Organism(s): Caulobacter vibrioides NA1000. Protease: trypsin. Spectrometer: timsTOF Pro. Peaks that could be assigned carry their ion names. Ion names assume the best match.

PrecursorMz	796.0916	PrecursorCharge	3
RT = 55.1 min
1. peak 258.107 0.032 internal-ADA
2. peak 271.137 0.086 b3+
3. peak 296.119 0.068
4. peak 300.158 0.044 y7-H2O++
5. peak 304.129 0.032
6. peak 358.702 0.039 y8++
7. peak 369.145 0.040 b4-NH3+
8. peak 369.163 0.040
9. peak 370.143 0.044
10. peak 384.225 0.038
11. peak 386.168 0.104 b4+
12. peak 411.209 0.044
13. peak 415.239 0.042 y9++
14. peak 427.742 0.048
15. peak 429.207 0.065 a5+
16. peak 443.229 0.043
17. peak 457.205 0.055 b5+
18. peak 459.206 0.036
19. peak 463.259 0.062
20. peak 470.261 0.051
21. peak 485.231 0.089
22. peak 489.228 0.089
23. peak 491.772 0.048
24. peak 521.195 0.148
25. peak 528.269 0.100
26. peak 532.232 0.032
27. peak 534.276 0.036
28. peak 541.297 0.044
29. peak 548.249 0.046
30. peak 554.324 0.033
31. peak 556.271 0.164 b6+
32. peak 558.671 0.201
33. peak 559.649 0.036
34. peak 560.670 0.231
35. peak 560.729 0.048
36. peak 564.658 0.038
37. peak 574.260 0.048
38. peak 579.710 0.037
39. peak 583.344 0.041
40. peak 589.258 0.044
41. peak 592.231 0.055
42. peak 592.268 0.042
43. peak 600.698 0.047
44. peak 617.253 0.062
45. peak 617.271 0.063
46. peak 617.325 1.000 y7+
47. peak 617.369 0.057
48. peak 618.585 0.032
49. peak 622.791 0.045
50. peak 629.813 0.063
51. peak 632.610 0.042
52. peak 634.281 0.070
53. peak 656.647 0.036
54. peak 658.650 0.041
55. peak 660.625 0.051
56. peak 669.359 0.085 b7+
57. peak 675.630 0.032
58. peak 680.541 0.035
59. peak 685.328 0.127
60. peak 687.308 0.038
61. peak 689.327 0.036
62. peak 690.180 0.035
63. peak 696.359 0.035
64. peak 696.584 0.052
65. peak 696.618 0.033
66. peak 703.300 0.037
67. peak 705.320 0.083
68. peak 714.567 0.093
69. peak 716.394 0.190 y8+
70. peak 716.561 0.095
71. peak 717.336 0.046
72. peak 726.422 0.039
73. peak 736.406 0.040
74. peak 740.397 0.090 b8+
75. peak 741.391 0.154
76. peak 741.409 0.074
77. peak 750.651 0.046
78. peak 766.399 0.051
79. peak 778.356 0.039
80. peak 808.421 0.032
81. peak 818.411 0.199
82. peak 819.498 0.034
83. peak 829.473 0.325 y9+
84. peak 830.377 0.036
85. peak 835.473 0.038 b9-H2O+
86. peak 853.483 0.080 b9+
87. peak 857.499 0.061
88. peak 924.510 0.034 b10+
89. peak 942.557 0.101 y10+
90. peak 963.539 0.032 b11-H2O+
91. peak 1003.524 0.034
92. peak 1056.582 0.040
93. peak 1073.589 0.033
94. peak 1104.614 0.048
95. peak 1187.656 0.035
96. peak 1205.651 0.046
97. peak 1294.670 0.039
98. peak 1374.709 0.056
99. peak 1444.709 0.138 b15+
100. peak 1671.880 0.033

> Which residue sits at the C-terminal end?
It is lysine (K).

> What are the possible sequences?
1) AQADAVLALAGNYDAILVPATSGGK, 99%

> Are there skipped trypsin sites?
None were missed.

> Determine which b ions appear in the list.
b3, b4, b5, b6, b7, b8, b9, b10 and b15.

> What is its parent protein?
Electron transfer flavoprotein subunit alpha (CCNA_00763, A0A0H3C7R1), residues 72 to 96.